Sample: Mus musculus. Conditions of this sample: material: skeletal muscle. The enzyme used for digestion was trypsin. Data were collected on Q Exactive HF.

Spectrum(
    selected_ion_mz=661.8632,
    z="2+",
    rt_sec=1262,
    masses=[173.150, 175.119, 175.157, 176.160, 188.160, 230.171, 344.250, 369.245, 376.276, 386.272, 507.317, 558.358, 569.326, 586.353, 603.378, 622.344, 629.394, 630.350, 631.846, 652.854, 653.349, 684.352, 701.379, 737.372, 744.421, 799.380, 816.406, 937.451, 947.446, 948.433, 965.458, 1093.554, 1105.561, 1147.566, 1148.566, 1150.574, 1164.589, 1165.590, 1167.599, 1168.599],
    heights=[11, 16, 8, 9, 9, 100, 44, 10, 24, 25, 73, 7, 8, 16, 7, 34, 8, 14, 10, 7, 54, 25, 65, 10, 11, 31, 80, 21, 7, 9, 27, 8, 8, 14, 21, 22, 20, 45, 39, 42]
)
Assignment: (tmt)-RAEDDMK(tmt) [99%]
Modified residues: a TMT 6/10/11-plex tag on the N-terminus and a TMT 6/10/11-plex tag on K7
Molecular formula: C49[13C]8H97N13[15N]2O18S
Theoretical neutral mass: 1321.7066 Da
Precursor error: +4.0 ppm
Matched intensity: 59%
Cleavages seen: 5 of 6
Species: Mus musculus
Peak assignments: 230.171 -> intact tag; 376.276 -> y1; 386.272 -> b1; 507.317 -> y2; 558.358 -> a3; 569.326 -> b3-17; 586.353 -> b3; 622.344 -> y3; 652.854 -> parent-18^2; 653.349 -> parent-17^2; 684.352 -> b4-17; 701.379 -> b4; 737.372 -> y4; 799.380 -> b5-17; 816.406 -> b5; 937.451 -> y6; 947.446 -> b6